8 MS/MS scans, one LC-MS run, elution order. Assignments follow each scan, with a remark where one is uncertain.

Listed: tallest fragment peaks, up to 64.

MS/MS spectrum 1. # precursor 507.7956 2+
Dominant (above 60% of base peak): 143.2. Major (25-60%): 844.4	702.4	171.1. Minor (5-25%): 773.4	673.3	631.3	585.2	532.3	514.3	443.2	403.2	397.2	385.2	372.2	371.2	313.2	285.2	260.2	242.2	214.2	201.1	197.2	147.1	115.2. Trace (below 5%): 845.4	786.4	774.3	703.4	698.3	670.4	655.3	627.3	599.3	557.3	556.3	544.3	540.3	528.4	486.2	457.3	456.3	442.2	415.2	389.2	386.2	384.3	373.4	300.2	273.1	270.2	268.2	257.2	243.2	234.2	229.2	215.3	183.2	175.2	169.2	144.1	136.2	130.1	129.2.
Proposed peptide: AVAAAVEE[Methyl]LK
Confidence: 55%
Close rivals: AVAAAVE[Methyl]ELK (35%)
The site of the modification is ambiguous.
What each peak is for the first candidate:
147.1,y1
260.2,y2
403.2,y3
532.3,y4
631.3,y5
702.4,y6
773.4,y7
844.4,y8
171.1,b2
242.2,b3
313.2,b4
384.3,b5
129.2,y1-H2O
385.2,y3-H2O
514.3,y4-H2O
143.2,a2
214.2,a3
285.2,a4
703.4,y6 isotope
774.3,y7 isotope
845.4,y8 isotope

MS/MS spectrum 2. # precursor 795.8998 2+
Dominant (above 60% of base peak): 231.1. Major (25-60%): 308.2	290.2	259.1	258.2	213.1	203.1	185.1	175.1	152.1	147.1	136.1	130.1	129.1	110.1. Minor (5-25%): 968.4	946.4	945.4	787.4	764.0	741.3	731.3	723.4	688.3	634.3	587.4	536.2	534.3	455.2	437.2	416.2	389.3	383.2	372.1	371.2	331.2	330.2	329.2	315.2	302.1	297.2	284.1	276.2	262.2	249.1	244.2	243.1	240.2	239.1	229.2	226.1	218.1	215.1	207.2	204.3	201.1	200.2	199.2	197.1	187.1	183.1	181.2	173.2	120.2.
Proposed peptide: [Acetyl]-HQFAQSLNYEIAK
Confidence: 80%
What each peak is:
147.1,y1
218.1,y2
308.2,b2
455.2,b3
741.3,b6
968.4,b8
129.1,y1-H2O
200.2,y2-H2O
201.1,y2-NH3
290.2,b2-H2O
437.2,b3-H2O
723.4,b6-H2O
152.1,a1
110.1,H immonium
120.2,F immonium
136.1,Y immonium

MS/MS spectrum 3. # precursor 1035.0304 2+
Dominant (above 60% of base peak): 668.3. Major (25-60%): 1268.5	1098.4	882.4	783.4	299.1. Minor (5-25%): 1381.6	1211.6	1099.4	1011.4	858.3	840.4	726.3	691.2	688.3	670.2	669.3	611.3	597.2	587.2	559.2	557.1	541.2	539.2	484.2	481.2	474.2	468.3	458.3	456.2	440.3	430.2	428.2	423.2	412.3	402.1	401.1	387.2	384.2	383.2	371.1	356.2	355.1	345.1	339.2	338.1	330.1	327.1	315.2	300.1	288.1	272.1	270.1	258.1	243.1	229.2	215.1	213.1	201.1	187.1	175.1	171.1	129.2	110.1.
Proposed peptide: ADITGETLGISEVN[Deamidated]GHSLVR
Confidence: 98%
Elemental formula: C87H145N25O33
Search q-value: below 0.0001
Order taken from the database: A1-D2, L18-V19
What each peak is:
175.1,y1
387.2,y3
474.2,y4
611.3,y5
668.3,y6
783.4,y7
882.4,y8
1011.4,y9
1098.4,y10
1211.6,y11
1268.5,y12
1381.6,y13
691.2,y13^2
187.1,b2
300.1,b3
401.1,b4
458.3,b5
587.2,b6
688.3,b7
858.3,b9
456.2,y4-H2O
597.2,y11-H2O^2
383.2,b4-H2O
440.3,b5-H2O
670.2,b7-H2O
840.4,b9-H2O
272.1,a3
430.2,a5
559.2,a6
110.1,H immonium
669.3,y6 isotope
1099.4,y10 isotope

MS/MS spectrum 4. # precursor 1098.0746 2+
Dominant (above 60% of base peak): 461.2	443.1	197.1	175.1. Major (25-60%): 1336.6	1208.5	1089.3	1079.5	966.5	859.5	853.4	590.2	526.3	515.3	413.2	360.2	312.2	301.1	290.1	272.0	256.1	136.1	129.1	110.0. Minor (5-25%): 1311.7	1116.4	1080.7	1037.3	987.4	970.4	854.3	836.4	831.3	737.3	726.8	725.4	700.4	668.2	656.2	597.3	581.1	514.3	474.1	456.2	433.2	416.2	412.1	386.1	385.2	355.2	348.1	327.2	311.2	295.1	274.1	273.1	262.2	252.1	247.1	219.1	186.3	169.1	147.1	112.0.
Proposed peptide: [Delta:H(2)C(2)]-LGYTFNHQELLQQALTHR
Confidence: 90%
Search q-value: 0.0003
Order taken from the database: L1-G2, F5-H7
What each peak is:
175.1,y1
312.2,y2
413.2,y3
526.3,y4
597.3,y5
725.4,y6
853.4,y7
966.5,y8
1079.5,y9
1208.5,y10
1336.6,y11
197.1,b2
360.2,b3
461.2,b4
859.5,b7
987.4,b8
1116.4,b9
295.1,y2-NH3
836.4,y7-NH3
443.1,b4-H2O
590.2,b5-H2O
970.4,b8-NH3
112.0,a1
169.1,a2
433.2,a4
831.3,a7
1089.3,p-H2O^2
110.0,H immonium
136.1,Y immonium
854.3,y7 isotope
1080.7,y9 isotope

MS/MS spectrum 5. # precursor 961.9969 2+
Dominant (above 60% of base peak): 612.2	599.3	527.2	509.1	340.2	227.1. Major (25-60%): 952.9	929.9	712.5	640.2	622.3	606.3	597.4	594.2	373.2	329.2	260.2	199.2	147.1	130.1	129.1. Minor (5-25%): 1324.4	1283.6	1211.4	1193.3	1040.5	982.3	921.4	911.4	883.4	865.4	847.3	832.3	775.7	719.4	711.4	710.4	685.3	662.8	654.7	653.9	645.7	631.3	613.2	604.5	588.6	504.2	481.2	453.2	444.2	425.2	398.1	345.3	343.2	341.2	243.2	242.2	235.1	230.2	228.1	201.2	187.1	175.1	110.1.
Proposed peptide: EYD[Dehydrated]HIKDVNDLPELLK
Confidence: 75%
Close rivals: E[Dehydrated]YDHIKDVNDLPELLK (15%)
The site of the modification is ambiguous.
What each peak is for the first candidate:
147.1,y1
260.2,y2
373.2,y3
599.3,y5
712.5,y6
1040.5,y9
1283.6,y11
527.2,b4
640.2,b5
883.4,b7
982.3,b8
1211.4,b10
606.3,b10^2
662.8,b11^2
129.1,y1-H2O
242.2,y2-H2O
509.1,b4-H2O
622.3,b5-H2O
865.4,b7-H2O
612.2,a5
952.9,p-H2O^2
110.1,H immonium

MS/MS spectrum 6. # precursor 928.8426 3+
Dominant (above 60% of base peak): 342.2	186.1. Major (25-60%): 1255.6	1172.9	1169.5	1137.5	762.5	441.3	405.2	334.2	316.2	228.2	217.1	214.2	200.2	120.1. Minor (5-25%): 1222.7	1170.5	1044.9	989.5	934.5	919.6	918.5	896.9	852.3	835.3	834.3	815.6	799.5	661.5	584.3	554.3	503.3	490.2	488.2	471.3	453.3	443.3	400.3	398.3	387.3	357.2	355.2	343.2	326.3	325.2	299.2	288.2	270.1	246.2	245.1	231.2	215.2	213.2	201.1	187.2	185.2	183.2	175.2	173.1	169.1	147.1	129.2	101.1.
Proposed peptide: NVQVANADLTE[Methyl]AKAALTAAGVTGTASVVK
Confidence: 65%
Close rivals: NVQVANADLTEAK[Methyl]AALTAAGVTGTASVVK (15%); NVQVANAD[Methyl]LTEAKAALTAAGVTGTASVVK (10%)
The site of the modification is ambiguous.
What each peak is for the first candidate:
147.1,y1
246.2,y2
173.1,y3^2
503.3,y5
661.5,y7
762.5,y8
918.5,y10
989.5,y11
1044.9,y22^2
1137.5,y24^2
1172.9,y25^2
214.2,b2
342.2,b3
441.3,b4
1169.5,b11
228.2,y2-H2O
325.2,b3-NH3
186.1,a2
1170.5,b11 isotope

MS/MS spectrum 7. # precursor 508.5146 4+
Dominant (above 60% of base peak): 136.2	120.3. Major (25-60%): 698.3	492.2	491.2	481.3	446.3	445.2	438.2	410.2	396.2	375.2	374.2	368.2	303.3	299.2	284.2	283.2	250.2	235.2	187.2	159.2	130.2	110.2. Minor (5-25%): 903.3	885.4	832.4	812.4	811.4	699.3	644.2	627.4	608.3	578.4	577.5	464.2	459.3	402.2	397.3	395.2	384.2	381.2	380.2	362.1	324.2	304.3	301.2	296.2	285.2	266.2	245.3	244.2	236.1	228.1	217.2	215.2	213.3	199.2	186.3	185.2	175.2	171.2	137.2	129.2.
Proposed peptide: DFN[Deamidated]EALVHQVVVAYAAGAR
Confidence: 70%
Close rivals: DFNEALVHQ[Deamidated]VVVAYAAGAR (15%)
The site of the modification is ambiguous.
What each peak is for the first candidate:
175.2,y1
303.3,y3
374.2,y4
445.2,y5
608.3,y6
464.2,b8^2
627.4,b11^2
228.1,y2-H2O
235.2,a2
110.2,H immonium
120.3,F immonium
136.2,Y immonium

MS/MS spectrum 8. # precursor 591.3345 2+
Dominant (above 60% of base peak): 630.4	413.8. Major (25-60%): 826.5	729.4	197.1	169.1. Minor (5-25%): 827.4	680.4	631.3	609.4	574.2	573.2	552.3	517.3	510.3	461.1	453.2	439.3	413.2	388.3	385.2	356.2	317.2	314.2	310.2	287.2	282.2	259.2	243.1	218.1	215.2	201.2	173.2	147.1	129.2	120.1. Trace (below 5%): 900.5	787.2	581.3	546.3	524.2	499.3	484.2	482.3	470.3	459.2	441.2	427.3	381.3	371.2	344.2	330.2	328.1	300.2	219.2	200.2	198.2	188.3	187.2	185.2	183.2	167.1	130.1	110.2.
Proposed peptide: [Glu->pyro-Glu]-EMLPVLEAVAK
Confidence: 75%
What each peak is:
147.1,y1
218.1,y2
317.2,y3
388.3,y4
517.3,y5
259.2,y5^2
630.4,y6
729.4,y7
826.5,y8
413.8,y8^2
243.1,b2
356.2,b3
453.2,b4
552.3,b5
200.2,y2-H2O
201.2,y2-NH3
300.2,y3-NH3
371.2,y4-NH3
499.3,y5-H2O
328.1,a3
631.3,y6 isotope
827.4,y8 isotope

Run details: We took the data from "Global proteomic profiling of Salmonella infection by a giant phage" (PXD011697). The specimen is from Salmonella phage SPN3US. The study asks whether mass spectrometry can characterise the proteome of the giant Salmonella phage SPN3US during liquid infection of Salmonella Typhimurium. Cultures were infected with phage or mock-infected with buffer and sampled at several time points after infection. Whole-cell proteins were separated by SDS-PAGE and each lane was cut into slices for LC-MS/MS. Sample conditions: material: cells; medium: M9CA medium with glucose. The protein sample was treated with trypsin for digestion. Spectra from Orbitrap Fusion Lumos. Fragment masses are of low resolution, good to about 0.5 m/z.